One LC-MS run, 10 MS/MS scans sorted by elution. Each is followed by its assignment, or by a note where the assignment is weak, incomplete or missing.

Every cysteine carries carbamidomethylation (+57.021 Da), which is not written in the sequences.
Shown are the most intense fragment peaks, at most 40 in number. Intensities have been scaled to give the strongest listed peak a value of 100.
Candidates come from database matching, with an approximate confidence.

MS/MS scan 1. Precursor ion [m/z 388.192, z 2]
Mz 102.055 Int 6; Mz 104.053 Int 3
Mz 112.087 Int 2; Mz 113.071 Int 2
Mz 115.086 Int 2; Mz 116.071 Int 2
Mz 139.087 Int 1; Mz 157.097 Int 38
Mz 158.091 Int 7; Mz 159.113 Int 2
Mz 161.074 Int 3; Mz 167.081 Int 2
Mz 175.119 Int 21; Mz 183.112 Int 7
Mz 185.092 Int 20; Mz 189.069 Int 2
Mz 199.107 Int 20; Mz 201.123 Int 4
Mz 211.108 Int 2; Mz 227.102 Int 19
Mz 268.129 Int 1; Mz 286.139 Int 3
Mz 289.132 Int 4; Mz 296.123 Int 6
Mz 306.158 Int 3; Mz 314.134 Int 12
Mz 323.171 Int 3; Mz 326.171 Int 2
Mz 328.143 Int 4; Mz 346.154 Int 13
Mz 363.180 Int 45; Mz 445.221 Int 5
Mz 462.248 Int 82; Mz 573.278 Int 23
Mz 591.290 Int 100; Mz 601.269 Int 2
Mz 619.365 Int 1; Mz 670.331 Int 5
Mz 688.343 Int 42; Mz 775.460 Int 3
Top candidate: SPEVGMR
Certainty: 0.99
Other contenders: -
Cleavages seen: 6 of 6
What each peak is:
y5 591.290
y4 462.248
y3 363.180
y6 688.343
a2 157.097
y5-H2O 573.278
y1 175.119
int(PE-CO) 199.107
b2 185.092
int(PE) 227.102
y3-NH3 346.154
b3 314.134
y1-NH3 158.091
b3-H2O 296.123
immonium E 102.055
y6-H2O 670.331
y4-NH3 445.221
y2-NH3 289.132
int(GM-CO) 161.074
a3 286.139
y2 306.158
immonium M 104.053
int(GM) 189.069
int(PEV) 326.171
b2-H2O 167.081
b6 601.269
immonium R-NH3 112.087

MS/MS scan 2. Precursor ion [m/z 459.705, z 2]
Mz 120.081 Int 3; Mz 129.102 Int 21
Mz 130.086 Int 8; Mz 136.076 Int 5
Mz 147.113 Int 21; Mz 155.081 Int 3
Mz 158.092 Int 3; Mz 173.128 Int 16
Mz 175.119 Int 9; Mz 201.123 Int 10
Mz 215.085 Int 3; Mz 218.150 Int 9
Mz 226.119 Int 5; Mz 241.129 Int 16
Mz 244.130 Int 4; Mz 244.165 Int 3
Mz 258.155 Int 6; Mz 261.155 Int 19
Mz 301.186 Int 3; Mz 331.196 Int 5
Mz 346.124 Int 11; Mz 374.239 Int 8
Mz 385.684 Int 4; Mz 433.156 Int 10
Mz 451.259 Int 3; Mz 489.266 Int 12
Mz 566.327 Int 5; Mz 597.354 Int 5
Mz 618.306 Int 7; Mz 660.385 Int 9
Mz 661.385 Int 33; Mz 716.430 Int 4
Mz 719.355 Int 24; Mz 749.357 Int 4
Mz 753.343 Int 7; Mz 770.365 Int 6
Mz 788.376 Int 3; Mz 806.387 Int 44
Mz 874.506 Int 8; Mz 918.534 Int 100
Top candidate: CGYYVEK
Certainty: 0.60
Other contenders: -
What each peak is:
y1 147.113
y1-H2O 129.102
y1-NH3 130.086
immonium Y 136.076

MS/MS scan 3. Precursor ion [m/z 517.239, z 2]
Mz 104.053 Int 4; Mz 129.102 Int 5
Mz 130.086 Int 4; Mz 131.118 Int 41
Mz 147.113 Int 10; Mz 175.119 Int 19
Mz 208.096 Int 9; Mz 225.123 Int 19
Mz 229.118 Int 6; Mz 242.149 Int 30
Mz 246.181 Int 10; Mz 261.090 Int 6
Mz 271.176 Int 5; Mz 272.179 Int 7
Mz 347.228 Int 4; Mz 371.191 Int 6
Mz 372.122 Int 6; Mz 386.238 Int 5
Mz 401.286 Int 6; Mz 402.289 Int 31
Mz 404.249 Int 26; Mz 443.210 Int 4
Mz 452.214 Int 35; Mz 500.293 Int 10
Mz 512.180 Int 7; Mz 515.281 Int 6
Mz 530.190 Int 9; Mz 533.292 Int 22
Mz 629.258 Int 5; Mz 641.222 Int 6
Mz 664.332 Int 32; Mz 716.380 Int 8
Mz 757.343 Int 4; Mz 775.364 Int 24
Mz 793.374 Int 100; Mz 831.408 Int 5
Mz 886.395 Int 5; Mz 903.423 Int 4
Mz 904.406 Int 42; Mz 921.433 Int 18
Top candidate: SDDGSFHIR
Certainty: 0.90
Other contenders: -
Cleavages seen: 3 of 8
What each peak is:
y1 175.119
y6 716.380
y2-NH3 271.176
y7 831.408

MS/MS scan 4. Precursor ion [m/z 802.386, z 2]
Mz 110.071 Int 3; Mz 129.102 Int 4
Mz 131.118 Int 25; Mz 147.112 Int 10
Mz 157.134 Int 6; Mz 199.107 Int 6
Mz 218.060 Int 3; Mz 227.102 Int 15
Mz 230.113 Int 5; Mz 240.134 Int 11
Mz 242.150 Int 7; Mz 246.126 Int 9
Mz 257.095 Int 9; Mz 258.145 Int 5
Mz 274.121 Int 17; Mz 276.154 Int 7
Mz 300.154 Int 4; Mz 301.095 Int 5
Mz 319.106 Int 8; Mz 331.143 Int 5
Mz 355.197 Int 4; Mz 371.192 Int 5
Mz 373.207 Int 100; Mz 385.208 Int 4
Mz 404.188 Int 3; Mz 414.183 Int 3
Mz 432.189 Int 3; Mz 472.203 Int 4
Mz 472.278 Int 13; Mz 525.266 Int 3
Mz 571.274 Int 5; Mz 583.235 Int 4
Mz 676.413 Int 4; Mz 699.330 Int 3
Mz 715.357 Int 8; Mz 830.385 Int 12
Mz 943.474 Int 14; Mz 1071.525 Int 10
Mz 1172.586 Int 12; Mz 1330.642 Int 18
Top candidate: LCGTTQLDNEVPEK
Certainty: 0.99
Other contenders: -
Cleavages seen: 11 of 13
What each peak is:
y3 373.207
y12 1330.642
b2 274.121
int(PE) 227.102
y8 943.474
y4 472.278
y7 830.385
y10 1172.586
y9 1071.525
y1 147.112
a2 246.126
y6 715.357
int(CGT) 319.106
int(QL) 242.150
y2 276.154
int(PE-CO) 199.107
b3 331.143
y2-H2O 258.145
int(TQ) 230.113
int(CGT-H2O) 301.095
y3-H2O 355.197
y1-H2O 129.102
int(LDNE) 472.203
int(CG) 218.060
b4-H2O 414.183
b4 432.189

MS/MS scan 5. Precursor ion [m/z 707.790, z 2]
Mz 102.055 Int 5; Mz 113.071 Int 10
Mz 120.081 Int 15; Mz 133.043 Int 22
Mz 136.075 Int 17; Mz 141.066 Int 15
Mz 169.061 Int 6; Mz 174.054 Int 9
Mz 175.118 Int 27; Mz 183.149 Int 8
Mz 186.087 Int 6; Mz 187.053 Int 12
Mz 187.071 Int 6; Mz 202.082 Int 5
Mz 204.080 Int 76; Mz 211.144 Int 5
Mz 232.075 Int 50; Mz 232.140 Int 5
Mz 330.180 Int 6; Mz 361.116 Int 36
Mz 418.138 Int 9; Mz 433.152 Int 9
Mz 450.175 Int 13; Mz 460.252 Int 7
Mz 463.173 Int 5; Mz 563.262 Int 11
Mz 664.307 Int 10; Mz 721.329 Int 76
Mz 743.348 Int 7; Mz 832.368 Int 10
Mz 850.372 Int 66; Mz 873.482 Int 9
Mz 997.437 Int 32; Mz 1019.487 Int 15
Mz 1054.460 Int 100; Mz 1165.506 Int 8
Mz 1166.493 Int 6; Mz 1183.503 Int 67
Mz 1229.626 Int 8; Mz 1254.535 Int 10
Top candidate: CAEGFEGTLCDR
Certainty: 0.99
Other contenders: -
Cleavages seen: 10 of 11
What each peak is:
y9 1054.460
y6 721.329
a2 204.080
y10 1183.503
y7 850.372
b2 232.075
b3 361.116
y8 997.437
y1 175.118
a1 133.043
immonium F 120.081
y3 450.175
y4 563.262
y5 664.307
y11 1254.535
y3-NH3 433.152
b4 418.138
int(EG) 187.071
int(EG-H2O) 169.061
immonium E 102.055

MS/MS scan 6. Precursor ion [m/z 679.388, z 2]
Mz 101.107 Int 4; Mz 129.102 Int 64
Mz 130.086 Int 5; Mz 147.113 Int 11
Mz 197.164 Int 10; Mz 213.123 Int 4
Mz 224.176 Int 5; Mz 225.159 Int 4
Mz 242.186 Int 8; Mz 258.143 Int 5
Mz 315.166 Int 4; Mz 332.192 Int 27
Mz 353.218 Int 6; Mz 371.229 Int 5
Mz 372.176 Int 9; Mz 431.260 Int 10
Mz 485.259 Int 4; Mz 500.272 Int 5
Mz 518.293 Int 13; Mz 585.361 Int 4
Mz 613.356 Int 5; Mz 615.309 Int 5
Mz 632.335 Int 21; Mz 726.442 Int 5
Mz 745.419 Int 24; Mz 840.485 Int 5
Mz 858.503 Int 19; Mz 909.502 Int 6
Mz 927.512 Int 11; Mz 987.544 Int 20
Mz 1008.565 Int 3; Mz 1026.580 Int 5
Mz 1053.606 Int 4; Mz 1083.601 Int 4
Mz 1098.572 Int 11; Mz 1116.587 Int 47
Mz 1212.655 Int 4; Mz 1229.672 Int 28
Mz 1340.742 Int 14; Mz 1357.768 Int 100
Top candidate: KLEELLNSVGQK
Certainty: 0.99
Other contenders: -
Cleavages seen: 11 of 11
What each peak is:
p 1357.768
y1-H2O 129.102
y10 1116.587
y11 1229.672
y3 332.192
y7 745.419
y6 632.335
y9 987.544
y8 858.503
y5 518.293
y10-H2O 1098.572
y1 147.113
b8 927.512
y4 431.260
int(LEE) 372.176
b2 242.186
b8-H2O 909.502
b3-H2O 353.218
b3 371.229
y2-NH3 258.143
b6 726.442
y1-NH3 130.086
b2-H2O 224.176
b7 840.485
b4 500.272
b5 613.356
b9 1026.580
y6-NH3 615.309
y3-NH3 315.166
b10 1083.601
a5 585.361
a1 101.107
int(LEEL) 485.259
y11-NH3 1212.655
b2-NH3 225.159
b9-H2O 1008.565

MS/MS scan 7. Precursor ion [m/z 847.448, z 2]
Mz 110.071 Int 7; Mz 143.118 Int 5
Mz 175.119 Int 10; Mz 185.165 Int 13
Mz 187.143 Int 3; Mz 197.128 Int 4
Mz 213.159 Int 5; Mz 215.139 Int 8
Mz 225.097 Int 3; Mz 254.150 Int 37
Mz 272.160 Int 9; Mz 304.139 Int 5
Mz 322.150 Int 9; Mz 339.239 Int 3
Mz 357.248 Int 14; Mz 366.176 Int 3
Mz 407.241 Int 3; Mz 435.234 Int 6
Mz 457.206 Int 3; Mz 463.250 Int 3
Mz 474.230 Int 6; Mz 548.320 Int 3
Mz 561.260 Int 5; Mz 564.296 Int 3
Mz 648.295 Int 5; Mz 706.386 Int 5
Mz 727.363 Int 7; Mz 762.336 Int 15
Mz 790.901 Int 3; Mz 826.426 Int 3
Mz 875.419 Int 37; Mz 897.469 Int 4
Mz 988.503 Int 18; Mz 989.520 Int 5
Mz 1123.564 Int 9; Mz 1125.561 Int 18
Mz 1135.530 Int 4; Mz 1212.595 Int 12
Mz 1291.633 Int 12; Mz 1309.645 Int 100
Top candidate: LTGIPSHILNSSPSDR
Certainty: 0.99
Other contenders: -
Cleavages seen: 13 of 15
What each peak is:
y12 1309.645
b3-H2O 254.150
y8 875.419
y9 988.503
y10 1125.561
y7 762.336
y12-H2O 1291.633
y11 1212.595
y1 175.119
int(PSH) 322.150
b3 272.160
b2 215.139
immonium H 110.071
int(IPSH) 435.234
y4 474.230
y6 648.295
b7 706.386
int(PSH-H2O) 304.139
y5 561.260
b2-H2O 197.128
int(PSHIL) 548.320
y4-NH3 457.206
a2 187.143
int(SH) 225.097
y15(2+) 790.901

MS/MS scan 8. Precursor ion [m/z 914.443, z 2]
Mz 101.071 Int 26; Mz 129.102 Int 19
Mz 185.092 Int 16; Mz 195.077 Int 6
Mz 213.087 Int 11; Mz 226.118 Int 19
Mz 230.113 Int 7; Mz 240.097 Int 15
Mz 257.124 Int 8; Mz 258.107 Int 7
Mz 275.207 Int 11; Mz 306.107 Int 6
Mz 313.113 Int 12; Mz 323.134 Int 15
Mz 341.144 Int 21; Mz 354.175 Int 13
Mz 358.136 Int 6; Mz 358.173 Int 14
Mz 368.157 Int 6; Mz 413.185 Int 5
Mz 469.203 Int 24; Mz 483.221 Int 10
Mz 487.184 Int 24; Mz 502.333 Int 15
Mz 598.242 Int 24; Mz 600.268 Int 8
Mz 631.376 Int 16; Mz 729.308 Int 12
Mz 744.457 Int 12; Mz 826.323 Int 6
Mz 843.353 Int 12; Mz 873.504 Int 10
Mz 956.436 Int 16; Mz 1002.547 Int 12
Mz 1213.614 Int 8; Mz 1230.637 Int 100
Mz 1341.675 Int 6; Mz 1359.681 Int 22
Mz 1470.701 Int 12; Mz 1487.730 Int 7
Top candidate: DPQQEPMEEIENLKK
Certainty: 0.99
Other contenders: -
Cleavages seen: 10 of 14
What each peak is:
y10 1230.637
immonium Q 101.071
b4 469.203
b5 598.242
int(EPME) 487.184
y11 1359.681
b3 341.144
int(PQ) 226.118
y1-H2O 129.102
y5 631.376
a2 185.092
y4 502.333
b3-H2O 323.134
int(QE-H2O) 240.097
int(PQQ) 354.175
y8 1002.547
y12-NH3 1470.701
int(PMEEIE) 729.308
y6 744.457
y2 275.207
b2 213.087
int(PQQE) 483.221
y7 873.504
int(PMEEI) 600.268
int(QQ) 257.124
y10-NH3 1213.614
int(QE) 258.107
y12 1487.730
int(QE-CO) 230.113
y11-H2O 1341.675
b2-H2O 195.077

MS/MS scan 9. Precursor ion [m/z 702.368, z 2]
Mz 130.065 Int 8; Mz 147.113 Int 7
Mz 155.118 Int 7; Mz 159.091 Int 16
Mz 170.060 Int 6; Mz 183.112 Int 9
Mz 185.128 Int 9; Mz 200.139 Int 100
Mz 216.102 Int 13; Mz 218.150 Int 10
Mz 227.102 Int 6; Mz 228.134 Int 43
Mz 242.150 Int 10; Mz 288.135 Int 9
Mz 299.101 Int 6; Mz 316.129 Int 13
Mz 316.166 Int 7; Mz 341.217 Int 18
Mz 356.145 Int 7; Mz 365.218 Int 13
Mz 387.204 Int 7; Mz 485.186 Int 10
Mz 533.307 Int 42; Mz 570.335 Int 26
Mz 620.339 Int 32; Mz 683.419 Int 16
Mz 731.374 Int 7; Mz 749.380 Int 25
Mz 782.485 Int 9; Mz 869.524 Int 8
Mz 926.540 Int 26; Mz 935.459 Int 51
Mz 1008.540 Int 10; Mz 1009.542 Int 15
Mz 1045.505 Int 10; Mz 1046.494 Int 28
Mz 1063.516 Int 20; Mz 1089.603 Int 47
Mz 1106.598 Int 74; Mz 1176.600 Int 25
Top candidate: NILQWESPAFAK
Certainty: 0.99
Other contenders: -
Cleavages seen: 9 of 11
What each peak is:
a2 200.139
y8 935.459
b2 228.134
y5 533.307
y6 620.339
y9-NH3 1046.494
y10 1176.600
y7 749.380
y9 1063.516
b3 341.217
immonium W 159.091
int(WE) 316.129
y3 365.218
y2 218.150
int(LQ) 242.150
y9-H2O 1045.505
int(WE-CO) 288.135
y1 147.113
int(PAF) 316.166
y7-H2O 731.374
int(PAFA) 387.204

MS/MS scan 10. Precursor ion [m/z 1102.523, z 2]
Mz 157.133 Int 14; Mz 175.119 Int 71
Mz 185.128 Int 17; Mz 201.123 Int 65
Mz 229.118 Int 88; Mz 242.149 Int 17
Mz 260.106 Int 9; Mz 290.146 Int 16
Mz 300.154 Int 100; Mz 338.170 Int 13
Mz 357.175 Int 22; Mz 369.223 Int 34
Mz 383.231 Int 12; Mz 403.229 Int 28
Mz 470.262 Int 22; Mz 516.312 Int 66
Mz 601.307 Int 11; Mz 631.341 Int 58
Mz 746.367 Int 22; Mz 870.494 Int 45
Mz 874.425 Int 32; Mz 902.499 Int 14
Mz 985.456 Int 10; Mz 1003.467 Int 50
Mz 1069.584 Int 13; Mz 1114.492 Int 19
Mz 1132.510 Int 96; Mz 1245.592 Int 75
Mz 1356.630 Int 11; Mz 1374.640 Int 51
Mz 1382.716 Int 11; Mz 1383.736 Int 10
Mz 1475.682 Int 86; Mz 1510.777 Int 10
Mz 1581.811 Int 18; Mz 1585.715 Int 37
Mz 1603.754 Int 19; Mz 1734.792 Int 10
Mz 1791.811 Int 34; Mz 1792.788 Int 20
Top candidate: DIALGMQTEIEEQDDILDR
Certainty: 0.99
Other contenders: -
Cleavages seen: 17 of 18
What each peak is:
b3 300.154
y9 1132.510
b2 229.118
y12 1475.682
y10 1245.592
y1 175.119
y4 516.312
a2 201.123
y5 631.341
y11 1374.640
y8 1003.467
y15 1791.811
y7 874.425
y3 403.229
y6 746.367
b5 470.262
y9-H2O 1114.492
y13 1603.754
int(IA) 185.128
int(ALG) 242.149
y2 290.146
int(IA-CO) 157.133
b6 601.307
y11-H2O 1356.630
y8-H2O 985.456
y14 1734.792
int(MQ) 260.106

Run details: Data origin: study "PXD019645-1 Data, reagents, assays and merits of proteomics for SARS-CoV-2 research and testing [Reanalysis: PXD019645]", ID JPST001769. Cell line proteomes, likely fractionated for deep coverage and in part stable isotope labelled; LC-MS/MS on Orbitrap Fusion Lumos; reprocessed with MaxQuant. Digest: trypsin. The mass spectrometer used for acquisition was Orbitrap Fusion Lumos.